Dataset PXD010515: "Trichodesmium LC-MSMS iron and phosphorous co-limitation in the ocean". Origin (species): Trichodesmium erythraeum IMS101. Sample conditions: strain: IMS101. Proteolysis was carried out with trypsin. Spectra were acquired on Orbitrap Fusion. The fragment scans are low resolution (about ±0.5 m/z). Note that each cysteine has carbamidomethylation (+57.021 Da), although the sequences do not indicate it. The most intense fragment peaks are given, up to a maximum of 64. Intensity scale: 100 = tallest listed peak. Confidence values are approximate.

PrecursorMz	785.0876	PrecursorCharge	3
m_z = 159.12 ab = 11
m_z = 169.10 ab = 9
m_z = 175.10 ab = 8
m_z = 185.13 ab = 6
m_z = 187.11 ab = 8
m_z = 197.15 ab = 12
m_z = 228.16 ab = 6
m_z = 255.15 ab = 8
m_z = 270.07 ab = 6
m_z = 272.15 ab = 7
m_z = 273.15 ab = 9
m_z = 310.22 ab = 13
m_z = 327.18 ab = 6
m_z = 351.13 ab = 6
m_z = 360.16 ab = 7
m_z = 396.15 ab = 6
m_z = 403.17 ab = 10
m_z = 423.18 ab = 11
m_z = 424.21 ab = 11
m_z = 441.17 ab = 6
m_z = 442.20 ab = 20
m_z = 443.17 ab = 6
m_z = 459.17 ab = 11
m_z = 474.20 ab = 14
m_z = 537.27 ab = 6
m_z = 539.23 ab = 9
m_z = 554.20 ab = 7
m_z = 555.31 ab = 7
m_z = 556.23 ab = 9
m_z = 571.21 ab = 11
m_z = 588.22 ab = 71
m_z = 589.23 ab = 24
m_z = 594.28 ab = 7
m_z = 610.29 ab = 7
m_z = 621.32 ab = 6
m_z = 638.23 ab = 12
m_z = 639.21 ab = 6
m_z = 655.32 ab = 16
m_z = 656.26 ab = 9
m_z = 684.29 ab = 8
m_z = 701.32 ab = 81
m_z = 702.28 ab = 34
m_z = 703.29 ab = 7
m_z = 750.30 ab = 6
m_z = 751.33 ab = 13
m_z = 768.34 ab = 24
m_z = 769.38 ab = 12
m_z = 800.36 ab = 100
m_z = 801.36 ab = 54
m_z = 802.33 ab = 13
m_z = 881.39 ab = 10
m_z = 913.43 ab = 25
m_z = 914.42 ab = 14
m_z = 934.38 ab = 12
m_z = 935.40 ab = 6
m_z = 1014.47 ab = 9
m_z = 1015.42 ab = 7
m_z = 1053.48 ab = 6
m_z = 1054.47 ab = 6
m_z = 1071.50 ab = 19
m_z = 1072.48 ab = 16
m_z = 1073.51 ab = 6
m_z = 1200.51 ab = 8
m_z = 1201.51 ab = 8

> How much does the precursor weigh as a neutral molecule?
2352.241 Da, obtained as 3 × (m/z − 1.00728).

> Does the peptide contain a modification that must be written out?
No, none.

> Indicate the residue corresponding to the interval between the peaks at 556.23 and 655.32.
The gap comes to 99.09. The residue that fits is valine (V), residue mass 99.07.

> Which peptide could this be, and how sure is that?
VSTGNPVIINGTEGTIVLNANNR (secure, 99%)

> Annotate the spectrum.
| m/z | ion |
|---|---|
| 159.12 | a2 |
| 169.10 | b2-H2O |
| 175.10 | y1 |
| 187.11 | b2 |
| 270.07 | b3-H2O |
| 272.15 | y2-NH3 |
| 327.18 | b4-H2O |
| 351.13 | y6++ |
| 403.17 | y3 |
| 442.20 | b5-NH3 |
| 443.17 | b5-NH3 M+1 |
| 459.17 | b5 |
| 474.20 | y4 |
| 539.23 | b6-NH3 |
| 556.23 | b6 |
| 571.21 | y5-NH3 |
| 588.22 | y5 |
| 589.23 | y5 M+1 |
| 638.23 | b7-NH3 |
| 639.21 | b7-NH3 M+1 |
| 655.32 | b7 |
| 656.26 | b7 M+1 |
| 684.29 | y6-NH3 |
| 701.32 | y6 |
| 702.28 | y6 M+1 |
| 750.30 | b8-H2O |
| 751.33 | b8-NH3 |
| 768.34 | b8 |
| 769.38 | b8 M+1 |
| 800.36 | y7 |
| 801.36 | y7 M+1 |
| 881.39 | b9 |
| 913.43 | y8 |
| 914.42 | y8 M+1 |
| 1014.47 | y9 |
| 1015.42 | y9 M+1 |
| 1053.48 | y10-H2O |
| 1071.50 | y10 |
| 1072.48 | y10 M+1 |
| 1200.51 | y11 |

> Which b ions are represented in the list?
b2, b5, b6, b7, b8 and b9.

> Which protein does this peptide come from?
Uncharacterized protein (Tery_2960, Q110F3), residues 127 to 149.

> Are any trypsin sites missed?
None were missed.

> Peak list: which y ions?
y1, y3, y4, y5, y6, y7, y8, y9, y10 and y11.